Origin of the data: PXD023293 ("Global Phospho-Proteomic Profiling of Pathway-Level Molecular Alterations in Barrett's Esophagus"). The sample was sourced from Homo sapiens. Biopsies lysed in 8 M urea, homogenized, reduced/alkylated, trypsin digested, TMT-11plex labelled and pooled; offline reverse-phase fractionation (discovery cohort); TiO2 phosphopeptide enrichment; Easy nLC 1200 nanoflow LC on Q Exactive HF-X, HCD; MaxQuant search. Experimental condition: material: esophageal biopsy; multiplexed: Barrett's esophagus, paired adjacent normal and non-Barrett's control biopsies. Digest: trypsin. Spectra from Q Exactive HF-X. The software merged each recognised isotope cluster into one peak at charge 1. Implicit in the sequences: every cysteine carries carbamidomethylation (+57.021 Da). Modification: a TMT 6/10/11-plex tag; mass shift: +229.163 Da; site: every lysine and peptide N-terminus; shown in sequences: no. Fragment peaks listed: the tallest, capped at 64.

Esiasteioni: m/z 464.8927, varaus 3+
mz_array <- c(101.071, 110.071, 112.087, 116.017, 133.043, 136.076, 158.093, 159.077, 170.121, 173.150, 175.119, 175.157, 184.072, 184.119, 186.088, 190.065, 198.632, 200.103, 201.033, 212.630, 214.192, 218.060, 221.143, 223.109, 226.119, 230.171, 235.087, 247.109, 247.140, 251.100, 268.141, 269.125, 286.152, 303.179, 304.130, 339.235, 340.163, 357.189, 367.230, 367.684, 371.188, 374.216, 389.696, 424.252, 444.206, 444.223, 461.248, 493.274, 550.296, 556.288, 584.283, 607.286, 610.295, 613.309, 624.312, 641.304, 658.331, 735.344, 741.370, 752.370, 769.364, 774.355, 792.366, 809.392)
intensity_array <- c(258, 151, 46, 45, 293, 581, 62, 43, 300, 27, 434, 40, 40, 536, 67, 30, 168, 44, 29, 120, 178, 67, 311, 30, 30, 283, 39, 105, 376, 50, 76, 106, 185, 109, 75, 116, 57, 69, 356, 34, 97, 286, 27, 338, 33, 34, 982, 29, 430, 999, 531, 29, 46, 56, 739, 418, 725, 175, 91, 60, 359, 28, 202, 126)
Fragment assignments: 175.119 (y1); 303.179 (y2); 374.216 (y3); 461.248 (y4); 624.312 (y5); 752.370 (y6); 809.392 (y7); 367.230 (b1); 184.119 (b1²⁺); 424.252 (b2); 212.630 (b2²⁺); 584.283 (b3); 641.304 (b4); 769.364 (b5); 158.093 (y1-NH3); 286.152 (y2-NH3); 357.189 (y3-NH3); 444.223 (y4-NH3); 607.286 (y5-NH3); 735.344 (y6-NH3); 367.684 (y6-H2O²⁺); 792.366 (y7-NH3); 339.235 (a1); 556.288 (a3); 613.309 (a4); 741.370 (a5); 159.077 (internal SA); 186.088 (internal GQ); 190.065 (internal GC-CO); 200.103 (internal AQ); 218.060 (internal GC); 101.071 (imm(Q)); 110.071 (imm(H)); 112.087 (imm(R-NH3)); 133.043 (imm(C(cam))); 136.076 (imm(Y)); 230.171 (intact tag)
Top hit: HGCGQYSAQR, high, 99%
PTMs: only the fixed ones; Formula: C54[13C]4H90N19[15N]O18S; Theoretical neutral mass: 1391.6567 Da; Error: -0.3 ppm; Share of listed intensity explained: 73%; Backbone bonds with an ion: 9 of 9; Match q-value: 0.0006; Source protein: Leukocyte cell-derived chemotaxin-2 (LECT2, O14960); Residues: 39-48; Order not fixed by the main ion series: none